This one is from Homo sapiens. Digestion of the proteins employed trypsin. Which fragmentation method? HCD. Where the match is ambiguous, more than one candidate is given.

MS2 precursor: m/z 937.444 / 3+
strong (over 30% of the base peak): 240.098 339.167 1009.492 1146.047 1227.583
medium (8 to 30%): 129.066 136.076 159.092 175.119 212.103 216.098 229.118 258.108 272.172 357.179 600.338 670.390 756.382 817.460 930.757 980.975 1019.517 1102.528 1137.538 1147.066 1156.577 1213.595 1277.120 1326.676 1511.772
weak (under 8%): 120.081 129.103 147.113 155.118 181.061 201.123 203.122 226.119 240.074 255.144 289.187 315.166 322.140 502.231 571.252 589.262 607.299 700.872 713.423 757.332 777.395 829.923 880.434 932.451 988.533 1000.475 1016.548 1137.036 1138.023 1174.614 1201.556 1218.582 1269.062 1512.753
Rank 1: (ac)-SQVYSWGSNTFGQLGHSDFPTTVPR [0.99]
Mods: acetylation on the N-terminus; Intensity explained: 75%; Bond coverage: 17 of 24; Organism: Homo sapiens; Precursor neutral mass: 2809.310 Da; Order not shown by the fragments: S1-Q2, S8-N9, G12-Q13, S17-D18, P20-V23
Peak identities: immonium F (120.081), immonium Y (136.076), immonium W (159.092), y1 (175.119), internal-TV (201.123), internal-NT (216.098), b2-H2O (240.098), y2-NH3 (255.144), b2 (258.108), y2 (272.172), b3-H2O (339.167), b3 (357.179), b4-H2O (502.231), b5-H2O (589.262), y11²⁺ (607.299), y6 (670.390), y14²⁺ (756.382), y7 (817.460), y15²⁺ (829.923), y16²⁺ (880.434), y18²⁺ (980.975), y19-H2O²⁺ (1000.475), y19²⁺ (1009.492), y9 (1019.517), y20²⁺ (1102.528), y21-H2O²⁺ (1137.036), y21-NH3²⁺ (1137.538), y21²⁺ (1146.047), y10 (1156.577), y11 (1213.595), y22-H2O²⁺ (1218.582), y22²⁺ (1227.583), y23²⁺ (1277.120), y12 (1326.676), y14 (1511.772)